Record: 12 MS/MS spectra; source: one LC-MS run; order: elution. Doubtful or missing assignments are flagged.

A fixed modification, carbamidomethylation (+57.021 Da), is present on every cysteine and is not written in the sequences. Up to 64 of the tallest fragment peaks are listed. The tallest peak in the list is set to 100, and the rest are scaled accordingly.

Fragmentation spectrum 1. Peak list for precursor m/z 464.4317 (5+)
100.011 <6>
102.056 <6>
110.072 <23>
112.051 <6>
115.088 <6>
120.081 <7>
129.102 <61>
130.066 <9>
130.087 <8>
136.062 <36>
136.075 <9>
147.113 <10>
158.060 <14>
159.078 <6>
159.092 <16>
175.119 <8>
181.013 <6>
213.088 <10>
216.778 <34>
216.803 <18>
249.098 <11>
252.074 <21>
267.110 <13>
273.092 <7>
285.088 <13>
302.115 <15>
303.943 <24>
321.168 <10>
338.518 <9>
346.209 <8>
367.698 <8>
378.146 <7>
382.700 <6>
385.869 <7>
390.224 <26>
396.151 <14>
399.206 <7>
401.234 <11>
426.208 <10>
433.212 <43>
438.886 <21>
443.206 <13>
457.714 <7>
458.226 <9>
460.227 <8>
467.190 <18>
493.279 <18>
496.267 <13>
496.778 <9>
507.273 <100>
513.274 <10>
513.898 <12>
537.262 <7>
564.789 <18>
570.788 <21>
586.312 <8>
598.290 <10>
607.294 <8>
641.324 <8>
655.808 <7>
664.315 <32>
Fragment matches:
  147.113 y(1)
  346.209 y(3)
  493.279 y(4)
  390.224 y(7)^2
  496.267 y(9)^2
  267.110 b(2)
  396.151 b(3)
  467.190 b(4)
  457.714 b(8)^2
  607.294 b(11)^2
  664.315 b(12)^2
  443.206 b(12)^3
  513.898 b(14)^3
  129.102 y(1)-H2O
  130.087 y(1)-NH3
  249.098 b(2)-H2O
  378.146 b(3)-H2O
  598.290 b(11)-H2O^2
  655.808 b(12)-NH3^2
  102.056 imm E
  110.072 imm H
  120.081 imm F
Candidate: HEEAPGHRPTTNPN(+0.98)ASKFAQK
Probability correct: 0.90
Explained intensity: 36%
Cleavages seen: 10 of 20

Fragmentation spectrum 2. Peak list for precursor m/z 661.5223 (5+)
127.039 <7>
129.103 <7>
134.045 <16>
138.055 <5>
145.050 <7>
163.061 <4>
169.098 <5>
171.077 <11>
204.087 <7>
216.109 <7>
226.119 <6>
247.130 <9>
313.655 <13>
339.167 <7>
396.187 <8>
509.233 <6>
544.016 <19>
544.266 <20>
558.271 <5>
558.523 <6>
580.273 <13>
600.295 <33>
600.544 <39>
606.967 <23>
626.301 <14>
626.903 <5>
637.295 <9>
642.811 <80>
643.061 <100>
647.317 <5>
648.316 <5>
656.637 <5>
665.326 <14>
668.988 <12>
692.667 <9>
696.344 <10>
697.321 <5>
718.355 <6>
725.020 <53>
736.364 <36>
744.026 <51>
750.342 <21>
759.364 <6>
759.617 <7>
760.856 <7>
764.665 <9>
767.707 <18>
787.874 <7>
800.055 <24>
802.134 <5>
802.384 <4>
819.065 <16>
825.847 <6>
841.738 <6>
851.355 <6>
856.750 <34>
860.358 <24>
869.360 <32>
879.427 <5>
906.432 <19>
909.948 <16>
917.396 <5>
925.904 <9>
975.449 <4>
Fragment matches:
  626.301 y(6)
  313.655 y(6)^2
  696.344 y(14)^2
  909.948 y(18)^2
  606.967 y(18)^3
  668.988 y(20)^3
  692.667 y(21)^3
  725.020 y(22)^3
  744.026 y(23)^3
  767.707 y(24)^3
  800.055 y(25)^3
  819.065 y(26)^3
  856.750 y(27)^3
  665.326 b(8)
  736.364 b(9)
  906.432 b(11)
  647.317 b(8)-H2O
  718.355 b(9)-H2O
  129.103 a(2)
  226.119 internal GPA
  339.167 internal P(+15.99)GPA
  396.187 internal P(+15.99)GPAG
  509.233 internal P(+15.99)P(+15.99)GPAG
Candidate: VGP(+15.99)P(+15.99)GPAGAP(+15.99)GPAGPAGEP(+15.99)GKEGPP(+15.99)GLRGDP(+15.99)GSHGR
Probability correct: 0.35
Alternative assignments: none of these (confidence 0.65)

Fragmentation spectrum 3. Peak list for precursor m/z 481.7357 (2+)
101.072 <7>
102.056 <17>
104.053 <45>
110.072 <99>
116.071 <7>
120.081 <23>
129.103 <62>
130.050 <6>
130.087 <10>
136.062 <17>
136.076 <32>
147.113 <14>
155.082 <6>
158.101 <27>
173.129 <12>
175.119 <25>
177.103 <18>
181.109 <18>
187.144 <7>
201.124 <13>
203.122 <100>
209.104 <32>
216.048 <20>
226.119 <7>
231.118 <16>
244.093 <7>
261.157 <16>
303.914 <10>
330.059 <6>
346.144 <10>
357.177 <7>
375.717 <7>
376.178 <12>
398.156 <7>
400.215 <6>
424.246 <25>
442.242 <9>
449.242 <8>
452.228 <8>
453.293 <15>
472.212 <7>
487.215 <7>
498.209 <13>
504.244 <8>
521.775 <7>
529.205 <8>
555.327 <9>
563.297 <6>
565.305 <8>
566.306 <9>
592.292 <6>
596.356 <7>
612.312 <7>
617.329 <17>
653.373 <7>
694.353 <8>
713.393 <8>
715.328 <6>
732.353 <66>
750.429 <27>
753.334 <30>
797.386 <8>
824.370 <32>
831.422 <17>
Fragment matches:
  147.113 y(1)
  261.157 y(2)
  504.244 y(4)
  617.329 y(5)
  732.353 y(6)
  831.422 y(7)
  231.118 b(2)
  346.144 b(3)
  129.103 y(1)-H2O
  130.087 y(1)-NH3
  487.215 y(4)-NH3
  715.328 y(6)-NH3
  203.122 a(2)
  357.177 internal DLQ
  101.072 imm Q
  104.053 imm M
Candidate: MVDLQN(+0.98)NK
Probability correct: 0.90
Alternative assignments: MVDLQNN(+0.98)K (confidence 0.05)
Explained intensity: 36%
Cleavages seen: 6 of 7
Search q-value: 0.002

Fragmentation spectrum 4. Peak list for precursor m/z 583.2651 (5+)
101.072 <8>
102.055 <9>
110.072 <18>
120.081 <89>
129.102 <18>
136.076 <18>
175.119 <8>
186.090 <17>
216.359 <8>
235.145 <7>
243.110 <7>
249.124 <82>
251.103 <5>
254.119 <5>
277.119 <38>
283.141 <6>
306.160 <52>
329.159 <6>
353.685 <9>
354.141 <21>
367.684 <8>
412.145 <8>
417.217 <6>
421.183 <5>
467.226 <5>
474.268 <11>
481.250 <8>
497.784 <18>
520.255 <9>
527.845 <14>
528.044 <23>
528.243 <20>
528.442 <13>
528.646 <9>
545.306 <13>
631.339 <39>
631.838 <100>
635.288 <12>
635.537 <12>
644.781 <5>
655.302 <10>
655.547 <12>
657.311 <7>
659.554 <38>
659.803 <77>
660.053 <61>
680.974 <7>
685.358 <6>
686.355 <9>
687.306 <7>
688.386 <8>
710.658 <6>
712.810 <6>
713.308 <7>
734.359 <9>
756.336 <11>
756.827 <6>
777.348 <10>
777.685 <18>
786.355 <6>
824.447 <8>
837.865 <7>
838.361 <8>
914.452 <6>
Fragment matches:
  175.119 y(1)
  306.160 y(2)
  421.183 y(3)
  520.255 y(4)
  657.311 y(5)
  329.159 y(5)^2
  786.355 y(6)
  644.781 y(10)^2
  713.308 y(11)^2
  756.827 y(12)^2
  838.361 y(13)^2
  710.658 y(18)^3
  756.336 y(19)^3
  528.044 y(23)^5
  277.119 b(2)
  249.124 a(2)
  283.141 internal PGQ
  101.072 imm Q
  102.055 imm E
  110.072 imm H
  120.081 imm F
  136.076 imm Y
  528.243 y(23)^5 isotope
  528.442 y(23)^5 2nd isotope
  528.646 y(23)^5 3rd isotope
Candidate: FEPGQSHAGVVQYSHN(+0.98)QMQEHVDMR
Probability correct: 0.35
Alternative assignments: FEPGQSHAGVVQYSHNQMQEHVDMR picked at isotope +1 (confidence 0.35); FEPGQSHAGVVQYSHNQMQ(+0.98)EHVDMR (confidence 0.05); FEPGQSHAGVVQYSHNQ(+0.98)MQEHVDMR (confidence 0.05); none of these (confidence 0.20)

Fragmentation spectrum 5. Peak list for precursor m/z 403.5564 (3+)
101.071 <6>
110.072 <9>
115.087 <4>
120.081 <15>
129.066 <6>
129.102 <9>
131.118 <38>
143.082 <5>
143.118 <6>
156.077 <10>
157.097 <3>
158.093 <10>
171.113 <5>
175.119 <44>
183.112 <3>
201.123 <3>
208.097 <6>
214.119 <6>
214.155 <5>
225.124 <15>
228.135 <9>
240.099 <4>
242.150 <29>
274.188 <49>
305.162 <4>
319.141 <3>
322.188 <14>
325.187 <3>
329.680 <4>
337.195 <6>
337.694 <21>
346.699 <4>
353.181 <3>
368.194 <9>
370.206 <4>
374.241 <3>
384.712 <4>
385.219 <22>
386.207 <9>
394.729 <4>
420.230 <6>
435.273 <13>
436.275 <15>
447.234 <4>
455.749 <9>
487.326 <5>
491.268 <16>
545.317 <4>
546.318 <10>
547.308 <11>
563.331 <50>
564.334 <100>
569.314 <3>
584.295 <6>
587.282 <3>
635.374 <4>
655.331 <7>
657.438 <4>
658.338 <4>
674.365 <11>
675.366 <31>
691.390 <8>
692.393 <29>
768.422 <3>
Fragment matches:
  156.077 y(1)
  319.141 y(2)
  447.234 y(3)
  584.295 y(4)
  655.331 y(5)
  768.422 y(6)
  384.712 y(6)^2
  420.230 y(7)^2
  455.749 y(8)^2
  491.268 y(9)^2
  569.314 y(11)^2
  129.066 b(2)
  228.135 b(3)
  370.206 b(5)
  101.071 a(2)
  110.072 imm H
Candidate: AGVAAALAHKYH
Probability correct: 0.90
Explained intensity: 14%
Cleavages seen: 11 of 11
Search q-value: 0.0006

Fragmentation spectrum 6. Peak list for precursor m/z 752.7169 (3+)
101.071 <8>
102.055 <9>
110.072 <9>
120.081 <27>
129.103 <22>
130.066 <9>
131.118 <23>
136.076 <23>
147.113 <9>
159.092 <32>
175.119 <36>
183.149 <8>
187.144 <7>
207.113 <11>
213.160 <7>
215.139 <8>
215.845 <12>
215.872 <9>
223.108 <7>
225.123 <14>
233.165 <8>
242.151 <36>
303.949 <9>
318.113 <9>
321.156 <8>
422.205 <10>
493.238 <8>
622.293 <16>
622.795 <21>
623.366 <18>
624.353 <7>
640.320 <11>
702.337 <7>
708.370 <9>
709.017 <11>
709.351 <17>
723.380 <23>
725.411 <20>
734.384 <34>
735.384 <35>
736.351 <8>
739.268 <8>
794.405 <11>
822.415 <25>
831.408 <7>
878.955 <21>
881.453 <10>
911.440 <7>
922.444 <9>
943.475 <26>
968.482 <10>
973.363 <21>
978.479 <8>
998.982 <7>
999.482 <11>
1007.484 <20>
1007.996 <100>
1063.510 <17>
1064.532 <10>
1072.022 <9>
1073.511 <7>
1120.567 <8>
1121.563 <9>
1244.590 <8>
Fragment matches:
  175.119 y(1)
  822.415 y(14)^2
  878.955 y(15)^2
  943.475 y(16)^2
  1007.996 y(17)^2
  1072.022 y(18)^2
  242.151 b(2)
  998.982 y(17)-H2O^2
  999.482 y(17)-NH3^2
  1063.510 y(18)-NH3^2
  225.123 b(2)-NH3
  101.071 imm Q
  102.055 imm E
  120.081 imm F
Candidate: LQEEIQLREEAEN(-17.03)NLAAFR
Probability correct: 0.15
Alternative assignments: LQEEIQLREEAENN(-17.03)LAAFR (confidence 0.15); LQEEIQ(-17.03)LREEAENNLAAFR (confidence 0.10); none of these (confidence 0.60)

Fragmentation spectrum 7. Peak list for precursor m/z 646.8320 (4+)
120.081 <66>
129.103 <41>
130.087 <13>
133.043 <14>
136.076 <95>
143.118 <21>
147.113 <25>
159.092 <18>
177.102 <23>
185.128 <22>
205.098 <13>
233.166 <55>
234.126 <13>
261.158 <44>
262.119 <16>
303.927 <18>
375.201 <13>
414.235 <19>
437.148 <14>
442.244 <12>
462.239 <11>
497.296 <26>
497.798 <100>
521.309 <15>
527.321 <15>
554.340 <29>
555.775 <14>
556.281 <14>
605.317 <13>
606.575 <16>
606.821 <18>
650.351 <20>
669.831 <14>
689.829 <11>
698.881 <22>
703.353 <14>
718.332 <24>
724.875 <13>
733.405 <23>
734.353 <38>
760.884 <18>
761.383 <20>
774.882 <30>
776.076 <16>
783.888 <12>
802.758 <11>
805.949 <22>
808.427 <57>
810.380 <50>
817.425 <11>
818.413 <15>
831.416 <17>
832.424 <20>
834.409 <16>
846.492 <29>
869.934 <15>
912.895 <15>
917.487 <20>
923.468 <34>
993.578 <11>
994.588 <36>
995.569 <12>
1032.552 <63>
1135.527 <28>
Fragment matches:
  147.113 y(1)
  261.158 y(2)
  521.309 y(4)
  650.351 y(5)
  810.380 y(6)
  923.468 y(7)
  462.239 y(7)^2
  442.244 b(4)
  556.281 b(5)
  703.353 b(6)
  1135.527 b(10)
  689.829 b(12)^2
  718.332 b(13)^2
  774.882 b(14)^2
  831.416 b(15)^2
  129.103 y(1)-H2O
  130.087 y(1)-NH3
  375.201 internal FIN
  414.235 internal DGLK
  437.148 internal CEF
  120.081 imm F
  133.043 imm C(cam)
Candidate: RIGN(+0.98)NFM(+15.99)DGLKDGIILCEFINK
Probability correct: 0.90
Alternative assignments: RIGNN(+0.98)FM(+15.99)DGLKDGIILCEFINK (confidence 0.05)
Explained intensity: 33%
Cleavages seen: 13 of 21
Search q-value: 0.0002

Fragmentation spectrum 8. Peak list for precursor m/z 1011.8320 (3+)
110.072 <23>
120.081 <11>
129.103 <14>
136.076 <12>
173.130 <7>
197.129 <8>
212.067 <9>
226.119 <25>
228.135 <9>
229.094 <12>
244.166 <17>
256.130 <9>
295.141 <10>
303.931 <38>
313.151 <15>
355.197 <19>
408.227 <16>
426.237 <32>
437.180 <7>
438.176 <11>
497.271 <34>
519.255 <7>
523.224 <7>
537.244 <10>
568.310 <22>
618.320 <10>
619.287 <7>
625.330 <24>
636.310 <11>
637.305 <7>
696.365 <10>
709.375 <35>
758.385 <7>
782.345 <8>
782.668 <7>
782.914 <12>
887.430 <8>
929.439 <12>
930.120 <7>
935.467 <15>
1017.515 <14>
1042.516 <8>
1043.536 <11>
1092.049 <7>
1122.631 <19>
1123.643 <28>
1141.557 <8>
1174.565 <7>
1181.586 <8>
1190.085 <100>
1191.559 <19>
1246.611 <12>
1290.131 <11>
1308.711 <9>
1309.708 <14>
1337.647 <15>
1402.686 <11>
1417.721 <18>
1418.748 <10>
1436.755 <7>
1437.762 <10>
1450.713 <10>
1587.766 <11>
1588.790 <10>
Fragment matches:
  758.385 y(6)
  887.430 y(7)
  1174.565 y(10)
  1337.647 y(11)
  1450.713 y(12)
  1587.766 y(13)
  1141.557 y(19)^2
  1190.085 y(20)^2
  1246.611 y(21)^2
  1290.131 y(22)^2
  1402.686 y(24)^2
  935.467 y(24)^3
  229.094 b(2)
  1181.586 y(20)-NH3^2
  212.067 b(2)-NH3
  437.180 b(4)-NH3
  523.224 b(5)-H2O
  636.310 b(6)-H2O
  637.305 b(6)-NH3
  295.141 internal PQS-H2O
  313.151 internal PQS
  426.237 internal PQSI
  110.072 imm H
  136.076 imm Y
Candidate: NNPQSIPTYTDTLHIYSTVEGYLSYR picked at isotope +1
Probability correct: 0.90
Explained intensity: 39%
Cleavages seen: 11 of 25
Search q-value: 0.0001

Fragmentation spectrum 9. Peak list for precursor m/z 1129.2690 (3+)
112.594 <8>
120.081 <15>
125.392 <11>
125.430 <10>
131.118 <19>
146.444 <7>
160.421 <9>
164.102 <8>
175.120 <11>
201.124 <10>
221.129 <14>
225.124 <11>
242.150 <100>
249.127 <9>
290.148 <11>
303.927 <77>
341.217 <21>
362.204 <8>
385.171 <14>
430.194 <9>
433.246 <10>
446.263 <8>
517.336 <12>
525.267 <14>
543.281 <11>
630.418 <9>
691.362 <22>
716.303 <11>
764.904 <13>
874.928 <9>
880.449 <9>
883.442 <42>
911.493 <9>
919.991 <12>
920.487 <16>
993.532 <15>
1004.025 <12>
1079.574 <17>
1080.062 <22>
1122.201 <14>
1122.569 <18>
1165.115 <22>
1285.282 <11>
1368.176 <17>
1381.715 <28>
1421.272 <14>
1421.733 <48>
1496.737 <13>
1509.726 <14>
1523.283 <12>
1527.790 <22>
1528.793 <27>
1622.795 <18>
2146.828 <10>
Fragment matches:
  517.336 y(5)
  630.418 y(6)
  1527.790 y(14)
  919.991 y(17)^2
  1079.574 y(20)^2
  1421.272 y(27)^2
  242.150 b(2)
  341.217 b(3)
  543.281 b(5)
  911.493 y(17)-NH3^2
  225.124 b(2)-NH3
  525.267 b(5)-H2O
  1122.569 prec-H2O^3
  430.194 internal QVSD
  120.081 imm F
  920.487 y(17)^2 isotope
  1528.793 y(14) isotope
Candidate: IQVSDPESTVAVAFTPTIPHCSMATLIGLSIK picked at isotope +2
Probability correct: 0.90
Explained intensity: 36%
Cleavages seen: 8 of 31
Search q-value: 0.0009

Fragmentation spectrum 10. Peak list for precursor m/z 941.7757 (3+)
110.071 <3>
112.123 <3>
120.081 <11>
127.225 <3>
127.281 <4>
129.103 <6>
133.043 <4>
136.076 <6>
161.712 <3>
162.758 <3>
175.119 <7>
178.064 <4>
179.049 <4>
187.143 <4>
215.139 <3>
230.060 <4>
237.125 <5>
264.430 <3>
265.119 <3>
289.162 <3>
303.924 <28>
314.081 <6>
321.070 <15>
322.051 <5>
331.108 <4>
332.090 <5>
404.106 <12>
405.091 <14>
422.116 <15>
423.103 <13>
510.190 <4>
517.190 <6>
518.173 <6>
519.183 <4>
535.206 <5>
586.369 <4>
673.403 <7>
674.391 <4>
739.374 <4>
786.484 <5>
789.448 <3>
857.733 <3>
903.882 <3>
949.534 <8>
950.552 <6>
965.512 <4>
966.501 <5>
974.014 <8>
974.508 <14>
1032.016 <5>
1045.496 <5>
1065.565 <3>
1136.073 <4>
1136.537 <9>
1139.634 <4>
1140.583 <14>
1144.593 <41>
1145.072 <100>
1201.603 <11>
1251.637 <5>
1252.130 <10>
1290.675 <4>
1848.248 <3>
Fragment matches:
  175.119 y(1)
  289.162 y(2)
  586.369 y(5)
  673.403 y(6)
  786.484 y(7)
  974.508 y(16)^2
  1032.016 y(17)^2
  1145.072 y(19)^2
  1201.603 y(20)^2
  1252.130 y(21)^2
  321.070 b(2)
  422.116 b(3)
  535.206 b(4)
  965.512 y(16)-H2O^2
  1136.073 y(19)-H2O^2
  1136.537 y(19)-NH3^2
  404.106 b(3)-H2O
  517.190 b(4)-H2O
  133.043 a(1)
  187.143 internal TL-CO
  215.139 internal TL
  136.076 imm Y
Candidate: CCTLPEDQ(+0.98)RLPCVEDYLSAILNR
Probability correct: 0.70
Alternative assignments: none of these (confidence 0.30)

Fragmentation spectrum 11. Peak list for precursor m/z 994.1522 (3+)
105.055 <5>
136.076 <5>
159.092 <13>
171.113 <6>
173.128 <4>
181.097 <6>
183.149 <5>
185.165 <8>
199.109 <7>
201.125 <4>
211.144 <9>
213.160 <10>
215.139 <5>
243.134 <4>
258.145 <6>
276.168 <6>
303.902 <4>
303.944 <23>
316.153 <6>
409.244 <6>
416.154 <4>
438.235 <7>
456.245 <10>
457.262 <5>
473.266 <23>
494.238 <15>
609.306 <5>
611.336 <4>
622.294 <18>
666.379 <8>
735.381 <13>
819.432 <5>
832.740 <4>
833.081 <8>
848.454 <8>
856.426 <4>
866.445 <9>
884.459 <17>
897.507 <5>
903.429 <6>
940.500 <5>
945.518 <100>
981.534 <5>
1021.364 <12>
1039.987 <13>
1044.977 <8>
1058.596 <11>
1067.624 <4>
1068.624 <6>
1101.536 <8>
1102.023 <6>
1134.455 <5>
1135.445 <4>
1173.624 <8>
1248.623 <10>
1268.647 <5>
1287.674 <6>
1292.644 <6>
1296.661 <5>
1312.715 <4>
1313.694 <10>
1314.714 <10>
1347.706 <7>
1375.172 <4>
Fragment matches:
  276.168 y(2)
  494.238 y(4)
  622.294 y(5)
  735.381 y(6)
  848.454 y(7)
  945.518 y(8)
  473.266 y(8)^2
  1058.596 y(9)
  1173.624 y(10)
  1287.674 y(11)
  258.145 b(3)
  456.245 b(5)
  666.379 b(7)
  884.459 b(9)
  438.235 b(5)-H2O
  866.445 b(9)-H2O
  171.113 internal GL
  173.128 internal LS-CO
  181.097 internal PT-H2O
  183.149 internal LP-CO
  199.109 internal PT
  201.125 internal LS
  211.144 internal LP
  409.244 internal LPTP
  416.154 internal WND
  159.092 imm W
Candidate: SGLPTPLSMP(+15.99)SSSSCWNDLPLLQSMTR picked at isotope +2
Probability correct: 0.65
Alternative assignments: SGLPTPLSM(+15.99)PSSSSCWNDLPLLQSMTR picked at isotope +2 (confidence 0.25)

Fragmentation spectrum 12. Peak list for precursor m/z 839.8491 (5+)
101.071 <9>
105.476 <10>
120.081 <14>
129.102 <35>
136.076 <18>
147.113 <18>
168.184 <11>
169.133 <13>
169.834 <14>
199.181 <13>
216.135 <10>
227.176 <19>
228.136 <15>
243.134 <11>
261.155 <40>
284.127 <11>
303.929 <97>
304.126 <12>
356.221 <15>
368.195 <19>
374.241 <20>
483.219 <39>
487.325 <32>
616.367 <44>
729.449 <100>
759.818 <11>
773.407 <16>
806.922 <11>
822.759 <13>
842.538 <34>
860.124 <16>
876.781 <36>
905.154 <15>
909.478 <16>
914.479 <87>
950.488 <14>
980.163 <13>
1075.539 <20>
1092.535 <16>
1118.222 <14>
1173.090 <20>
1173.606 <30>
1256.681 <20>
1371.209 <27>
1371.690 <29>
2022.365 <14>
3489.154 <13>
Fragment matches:
  147.113 y(1)
  261.155 y(2)
  374.241 y(3)
  487.325 y(4)
  616.367 y(5)
  729.449 y(6)
  842.538 y(7)
  1256.681 y(11)
  216.135 b(2)
  876.781 b(24)^3
  1371.209 b(25)^2
  914.479 b(25)^3
  129.102 y(1)-H2O
  356.221 y(6)-H2O^2
  199.181 internal LL-CO
  227.176 internal LL
  228.136 internal LN
  243.134 internal LE
  284.127 internal PAD
  368.195 internal PVGN
  483.219 internal PVGND
  101.071 imm Q
  136.076 imm Y
Candidate: SKESDIMTTN(+0.98)GVIHVVDKLLYPADIPVGNDQLLELLNK picked at isotope +2
Probability correct: 0.90
Explained intensity: 60%
Cleavages seen: 11 of 37

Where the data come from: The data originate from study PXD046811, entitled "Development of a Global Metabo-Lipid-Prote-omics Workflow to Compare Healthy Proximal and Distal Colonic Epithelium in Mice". The sample analysed here came from Mus musculus. Experimental condition: genotype: wild type; health: healthy. Digestion enzyme: trypsin. Mass spectrometer Q Exactive HF-X, fragmentation HCD.